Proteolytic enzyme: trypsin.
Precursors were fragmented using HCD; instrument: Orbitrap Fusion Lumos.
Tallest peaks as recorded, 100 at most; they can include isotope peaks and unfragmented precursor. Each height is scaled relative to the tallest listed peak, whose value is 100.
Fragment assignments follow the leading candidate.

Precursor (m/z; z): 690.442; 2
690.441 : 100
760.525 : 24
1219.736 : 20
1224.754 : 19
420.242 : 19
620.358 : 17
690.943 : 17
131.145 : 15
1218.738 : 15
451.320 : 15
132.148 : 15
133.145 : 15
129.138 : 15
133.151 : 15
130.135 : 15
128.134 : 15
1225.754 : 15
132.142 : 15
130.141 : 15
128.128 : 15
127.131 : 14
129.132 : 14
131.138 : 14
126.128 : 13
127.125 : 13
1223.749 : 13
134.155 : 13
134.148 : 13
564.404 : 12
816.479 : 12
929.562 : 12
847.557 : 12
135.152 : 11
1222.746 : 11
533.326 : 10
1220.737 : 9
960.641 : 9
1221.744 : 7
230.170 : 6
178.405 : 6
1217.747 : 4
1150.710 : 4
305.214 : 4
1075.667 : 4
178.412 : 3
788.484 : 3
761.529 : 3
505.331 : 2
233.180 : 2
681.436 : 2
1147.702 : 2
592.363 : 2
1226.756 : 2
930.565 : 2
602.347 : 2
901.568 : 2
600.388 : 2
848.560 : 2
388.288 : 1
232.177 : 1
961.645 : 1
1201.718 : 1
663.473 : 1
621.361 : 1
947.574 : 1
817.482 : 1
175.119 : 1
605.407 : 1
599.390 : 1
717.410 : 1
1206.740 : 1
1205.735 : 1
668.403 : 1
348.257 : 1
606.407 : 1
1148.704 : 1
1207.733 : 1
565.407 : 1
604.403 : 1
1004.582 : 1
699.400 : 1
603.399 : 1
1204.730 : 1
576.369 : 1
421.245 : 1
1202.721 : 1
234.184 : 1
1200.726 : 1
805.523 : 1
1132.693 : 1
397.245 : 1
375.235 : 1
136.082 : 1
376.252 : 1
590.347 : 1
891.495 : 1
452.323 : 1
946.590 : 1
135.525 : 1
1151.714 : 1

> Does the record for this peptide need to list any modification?
Yes, this peptide carries a TMTpro tag on the N-terminus and a TMTpro tag on K7.

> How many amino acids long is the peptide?
The peptide has 7 residues.

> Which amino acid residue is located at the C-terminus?
Residue: lysine (K).

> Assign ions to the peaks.
y1 451.320
y2 564.404
y3 663.473
y4 760.525
y5 847.557
y6 960.641
b1 420.242
b2 533.326
b3 620.358
b4 717.410
b5 816.479
b6 929.562
b3-H2O 602.347
b4-H2O 699.400
a2 505.331
a3 592.363
a5 788.484
a6 901.568
precursor-H2O(2+) 681.436
precursor(2+) 690.441
int(ISPV) 397.245
tag ion 305.214
reporter ion 126.128
reporter ion 127.125
reporter ion 127.131
reporter ion 128.128
reporter ion 128.134
reporter ion 129.132
reporter ion 129.138
reporter ion 130.135
reporter ion 130.141
reporter ion 131.138
reporter ion 131.145
reporter ion 132.142
reporter ion 132.148
reporter ion 133.145
reporter ion 133.151
reporter ion 134.148
reporter ion 134.155
reporter ion 135.152
b1 iso1 421.245
y1 iso1 452.323
y2 iso1 565.407
b3 iso1 621.361
precursor(2+) iso1 690.943
y4 iso1 761.529
b5 iso1 817.482
y5 iso1 848.560
b6 iso1 930.565
y6 iso1 961.645

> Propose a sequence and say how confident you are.
1. (+304.21)-DISPVLK(+304.21) [fairly high]
2. (+304.21)-DLSPVLK(+304.21) [very low]
I/L variants: identical fragment masses.

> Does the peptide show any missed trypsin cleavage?
No missed sites.

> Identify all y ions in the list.
y1, y2, y3, y4, y5 and y6.

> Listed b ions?
b1, b2, b3, b4, b5 and b6.